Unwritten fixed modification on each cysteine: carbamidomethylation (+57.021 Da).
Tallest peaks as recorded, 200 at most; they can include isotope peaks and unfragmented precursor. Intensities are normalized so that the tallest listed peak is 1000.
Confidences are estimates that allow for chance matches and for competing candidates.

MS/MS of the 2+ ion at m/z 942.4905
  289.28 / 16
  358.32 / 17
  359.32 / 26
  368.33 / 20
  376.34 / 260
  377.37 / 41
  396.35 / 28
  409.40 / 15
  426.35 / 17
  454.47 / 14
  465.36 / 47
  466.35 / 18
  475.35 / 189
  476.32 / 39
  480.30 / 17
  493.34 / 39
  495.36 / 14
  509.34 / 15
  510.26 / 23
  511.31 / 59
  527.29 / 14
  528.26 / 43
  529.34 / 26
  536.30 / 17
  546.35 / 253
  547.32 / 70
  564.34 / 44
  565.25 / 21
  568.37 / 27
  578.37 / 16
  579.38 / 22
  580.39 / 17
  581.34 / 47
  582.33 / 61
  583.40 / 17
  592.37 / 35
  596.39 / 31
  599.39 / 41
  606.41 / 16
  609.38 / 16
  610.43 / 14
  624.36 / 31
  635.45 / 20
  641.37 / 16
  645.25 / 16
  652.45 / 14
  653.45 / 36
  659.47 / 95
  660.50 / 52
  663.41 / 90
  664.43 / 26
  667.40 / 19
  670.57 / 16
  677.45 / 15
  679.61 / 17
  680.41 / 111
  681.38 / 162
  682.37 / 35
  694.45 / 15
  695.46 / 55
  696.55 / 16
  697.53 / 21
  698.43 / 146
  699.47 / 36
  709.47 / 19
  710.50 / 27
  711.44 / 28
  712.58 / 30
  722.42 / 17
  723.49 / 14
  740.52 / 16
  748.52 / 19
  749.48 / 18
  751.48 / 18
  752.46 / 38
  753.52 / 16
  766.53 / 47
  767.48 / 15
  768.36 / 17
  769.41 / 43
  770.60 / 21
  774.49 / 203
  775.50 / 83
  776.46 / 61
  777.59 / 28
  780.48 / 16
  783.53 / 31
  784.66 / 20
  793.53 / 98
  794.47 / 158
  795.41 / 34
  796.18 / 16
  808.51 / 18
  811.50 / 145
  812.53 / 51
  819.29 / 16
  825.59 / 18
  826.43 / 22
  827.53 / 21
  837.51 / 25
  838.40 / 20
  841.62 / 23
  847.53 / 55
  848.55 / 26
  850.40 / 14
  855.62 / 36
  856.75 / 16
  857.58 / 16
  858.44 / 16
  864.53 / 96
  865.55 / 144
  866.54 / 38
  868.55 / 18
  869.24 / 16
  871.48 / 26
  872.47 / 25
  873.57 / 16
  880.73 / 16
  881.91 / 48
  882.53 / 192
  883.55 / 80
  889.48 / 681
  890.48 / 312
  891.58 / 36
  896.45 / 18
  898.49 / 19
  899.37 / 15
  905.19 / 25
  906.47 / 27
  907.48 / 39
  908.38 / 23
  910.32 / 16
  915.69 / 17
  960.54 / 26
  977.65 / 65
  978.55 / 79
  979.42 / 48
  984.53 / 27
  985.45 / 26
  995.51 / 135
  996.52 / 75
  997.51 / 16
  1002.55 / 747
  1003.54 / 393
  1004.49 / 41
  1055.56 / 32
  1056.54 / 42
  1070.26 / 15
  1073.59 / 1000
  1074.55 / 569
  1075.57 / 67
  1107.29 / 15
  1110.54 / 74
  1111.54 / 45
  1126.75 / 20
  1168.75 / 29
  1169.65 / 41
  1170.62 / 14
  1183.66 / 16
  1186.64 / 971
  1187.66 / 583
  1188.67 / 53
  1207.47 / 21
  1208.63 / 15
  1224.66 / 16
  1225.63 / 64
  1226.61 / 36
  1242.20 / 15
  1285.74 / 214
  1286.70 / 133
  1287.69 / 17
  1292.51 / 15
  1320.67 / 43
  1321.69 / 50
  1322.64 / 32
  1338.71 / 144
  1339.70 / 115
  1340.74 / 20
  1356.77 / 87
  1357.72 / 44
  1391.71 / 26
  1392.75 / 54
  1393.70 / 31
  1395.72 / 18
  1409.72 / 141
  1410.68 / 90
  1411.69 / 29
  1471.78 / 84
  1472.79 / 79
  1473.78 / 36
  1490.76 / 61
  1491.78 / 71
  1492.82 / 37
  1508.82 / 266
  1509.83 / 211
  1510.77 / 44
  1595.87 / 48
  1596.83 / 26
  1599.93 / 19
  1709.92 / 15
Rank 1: GLNGADAVLALDDIAVSNR, probability 99%
Modifications: none; Elemental formula: C79H134N24O29; Monoisotopic mass: 1882.9749 Da; Mass error: -4.5 ppm; Share of listed intensity explained: 79%; Bonds covered: 13 of 18; Protein: Probable cytosol aminopeptidase (pepA, Q88P73); Protein positions: 102-120; Organism: Pseudomonas putida; Order taken from the database: G1-A5, N18-R19
Fragment annotation: 376.34 [y3], 377.37 [y3 M+1], 475.35 [y4], 476.32 [y4 M+1], 510.26 [b6-H2O], 511.31 [b6-NH3], 546.35 [y5], 547.32 [y5 M+1], 581.34 [b7-H2O], 582.33 [b7-NH3], 583.40 [b7-NH3 M+1], 599.39 [b7], 659.47 [y6], 660.50 [y6 M+1], 680.41 [b8-H2O], 681.38 [b8-NH3], 682.37 [b8-NH3 M+1], 698.43 [b8], 699.47 [b8 M+1], 774.49 [y7], 775.50 [y7 M+1], 793.53 [b9-H2O], 794.47 [b9-NH3], 795.41 [b9-NH3 M+1], 811.50 [b9], 812.53 [b9 M+1], 864.53 [b10-H2O], 865.55 [b10-NH3], 866.54 [b10-NH3 M+1], 871.48 [y8-H2O], 882.53 [b10], 883.55 [b10 M+1], 889.48 [y8], 890.48 [y8 M+1], 977.65 [b11-H2O], 978.55 [b11-NH3], 979.42 [b11-NH3 M+1], 984.53 [y9-H2O], 995.51 [b11], 996.52 [b11 M+1], 1002.55 [y9], 1003.54 [y9 M+1], 1055.56 [y10-H2O], 1056.54 [y10-NH3], 1073.59 [y10], 1074.55 [y10 M+1], 1110.54 [b12], 1111.54 [b12 M+1], 1168.75 [y11-H2O], 1169.65 [y11-NH3], 1170.62 [y11-NH3 M+1], 1186.64 [y11], 1187.66 [y11 M+1], 1225.63 [b13], 1226.61 [b13 M+1], 1285.74 [y12], 1286.70 [y12 M+1], 1320.67 [b14-H2O], 1321.69 [b14-NH3], 1322.64 [b14-NH3 M+1], 1338.71 [b14], 1339.70 [b14 M+1], 1356.77 [y13], 1357.72 [y13 M+1], 1391.71 [b15-H2O], 1392.75 [b15-NH3], 1393.70 [b15-NH3 M+1], 1409.72 [b15], 1410.68 [b15 M+1], 1471.78 [y14], 1472.79 [y14 M+1], 1490.76 [b16-H2O], 1491.78 [b16-NH3], 1492.82 [b16-NH3 M+1], 1508.82 [b16], 1509.83 [b16 M+1], 1595.87 [b17], 1596.83 [b17 M+1]

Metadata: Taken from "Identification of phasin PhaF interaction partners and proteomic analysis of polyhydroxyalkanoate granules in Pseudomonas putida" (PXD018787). The origin of the sample is Pseudomonas putida KT2440. Experimental condition: strain: KT2440; material: PHA granules; medium: M63 nitrogen-limited minimal medium with 15 mM sodium octanoate; time: 24 hours; extract: sucrose gradient granule isolation. The sample was digested using trypsin. Mass spectrometer LTQ Orbitrap Velos, fragmentation CID. Low-resolution MS/MS; allow 0.5 m/z on fragment masses.